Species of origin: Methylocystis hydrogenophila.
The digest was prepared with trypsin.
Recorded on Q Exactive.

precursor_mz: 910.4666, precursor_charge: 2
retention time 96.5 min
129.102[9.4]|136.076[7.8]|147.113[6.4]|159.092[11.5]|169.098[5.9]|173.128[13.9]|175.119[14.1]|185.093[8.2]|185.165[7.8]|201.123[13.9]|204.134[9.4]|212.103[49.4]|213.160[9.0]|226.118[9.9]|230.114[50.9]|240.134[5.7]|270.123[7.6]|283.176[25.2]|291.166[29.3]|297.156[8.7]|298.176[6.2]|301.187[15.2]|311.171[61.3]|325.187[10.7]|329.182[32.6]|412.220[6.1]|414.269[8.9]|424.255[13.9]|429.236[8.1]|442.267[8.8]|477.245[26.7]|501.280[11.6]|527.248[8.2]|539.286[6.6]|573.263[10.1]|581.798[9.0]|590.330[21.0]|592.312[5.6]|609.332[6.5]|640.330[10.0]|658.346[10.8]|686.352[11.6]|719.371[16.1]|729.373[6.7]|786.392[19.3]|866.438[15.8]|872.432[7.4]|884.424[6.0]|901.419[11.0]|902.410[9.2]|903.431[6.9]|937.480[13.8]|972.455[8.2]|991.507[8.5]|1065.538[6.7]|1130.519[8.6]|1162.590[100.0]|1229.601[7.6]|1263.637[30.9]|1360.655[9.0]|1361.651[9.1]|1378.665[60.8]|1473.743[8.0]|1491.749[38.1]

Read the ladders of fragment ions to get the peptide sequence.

The uncharged mass of the precursor at m/z 910.4666 (2+) is 1818.919 Da.

Reading from the C-terminal end, the y series starts at water plus a proton (19.018):
y1 147.113: +128.095 = K
y2 204.134: +57.021 = G
y3 291.166: +87.032 = S
y4 477.245: +186.079 = W
y5 590.330: +113.085 = L/I
y6 719.371: +129.041 = E
y7 866.438: +147.067 = F
y8 937.480: +71.042 = A
y9 1065.538: +128.058 = Q
y10 1162.590: +97.052 = P
y11 1263.637: +101.047 = T
y12 1378.665: +115.028 = D
y13 1491.749: +113.084 = L/I
From the last y ion up to MH+: 328.18 = an unresolved gap

Start at 1.007 (a proton) and follow the b series from the N-terminus:
b(n) 230.114: +229.107 = a gap (could be Q + T, in either order)
b(n) 329.182: +99.068 = V
b(n) 442.267: +113.085 = L/I
b(n) 658.346: +216.079 = a gap (could be D + T, or E + S, in either order)

These singly charged ions give only part of the sequence: <gap 229.107>VLDTPQAFELWSGK. L = Leu or Ile.

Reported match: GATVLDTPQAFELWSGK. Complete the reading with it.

229.107 = GAT (calculated 229.106)
The peptide's calculated mass is 1818.915 Da.

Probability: 0.99
Fragment assignments: y1-H2O (129.10) | y1 (147.11) | imm W (159.09) | int. TV-CO (173.13) | int. VL-CO (185.17) | int. TV (201.12) | y2 (204.13) | b3-H2O (212.10) | int. VL (213.16) | int. PQ (226.12) | b3 (230.11) | y3 (291.17) | int. PQA (297.16) | a4 (301.19) | b4-H2O (311.17) | b4 (329.18) | a5 (414.27) | b5-H2O (424.26) | int. TVLD (429.24) | b5 (442.27) | y4 (477.25) | b6-H2O (539.29) | int. PQAFE (573.26) | y10++ (581.80) | y5 (590.33) | b7-H2O (640.33) | b7 (658.35) | int. PQAFEL (686.35) | y6 (719.37) | y7 (866.44) | y8 (937.48) | y9 (1065.54) | y10 (1162.59) | y11 (1263.64) | y12-H2O (1360.66) | y12-H2O 13C (1361.65) | y12 (1378.67) | y13-H2O (1473.74) | y13 (1491.75)